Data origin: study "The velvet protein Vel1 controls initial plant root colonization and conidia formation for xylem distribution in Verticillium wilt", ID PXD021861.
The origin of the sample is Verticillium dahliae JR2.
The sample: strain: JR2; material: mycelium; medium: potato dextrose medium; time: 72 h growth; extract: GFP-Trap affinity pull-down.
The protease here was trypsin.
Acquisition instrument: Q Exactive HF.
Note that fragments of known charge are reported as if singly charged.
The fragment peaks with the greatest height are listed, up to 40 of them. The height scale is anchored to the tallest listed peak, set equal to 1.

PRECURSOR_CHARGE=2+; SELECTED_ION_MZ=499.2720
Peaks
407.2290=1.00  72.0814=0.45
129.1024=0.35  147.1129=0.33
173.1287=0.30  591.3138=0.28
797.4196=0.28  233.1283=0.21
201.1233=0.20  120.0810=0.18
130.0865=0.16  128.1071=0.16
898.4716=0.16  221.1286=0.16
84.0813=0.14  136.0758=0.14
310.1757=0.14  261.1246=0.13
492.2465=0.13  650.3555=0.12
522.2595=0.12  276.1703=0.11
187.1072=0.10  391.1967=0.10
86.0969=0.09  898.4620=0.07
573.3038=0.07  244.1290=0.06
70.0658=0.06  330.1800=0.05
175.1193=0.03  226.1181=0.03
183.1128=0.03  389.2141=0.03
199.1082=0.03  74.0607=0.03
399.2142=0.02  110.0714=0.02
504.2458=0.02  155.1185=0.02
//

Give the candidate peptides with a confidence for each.
  VTFKDPYK (confidence 99%)

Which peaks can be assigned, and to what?
ion	m/z
Imm-P	70.07
Imm-V	72.08
Imm-T	74.06
Imm-K-17	84.08
Imm-F	120.08
y1-18	129.10
y1-17	130.09
Imm-Y	136.08
y1	147.11
a2	173.13
b2-18	183.11
b2	201.12
int. PY-28	233.13
int. KD	244.13
int. PY	261.12
int. FK	276.17
y2	310.18
b3-18	330.18
int. FKD	391.20
y6^2+	399.21
y3	407.23
int. TFKD	492.25
y4-18	504.25
y4	522.26
b5-18	573.30
b5	591.31
y5	650.36
y6	797.42
y7	898.47

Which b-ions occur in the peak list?
b2 and b5.

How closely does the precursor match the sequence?
Against the calculated m/z of 499.2713, the error is +1.4 ppm.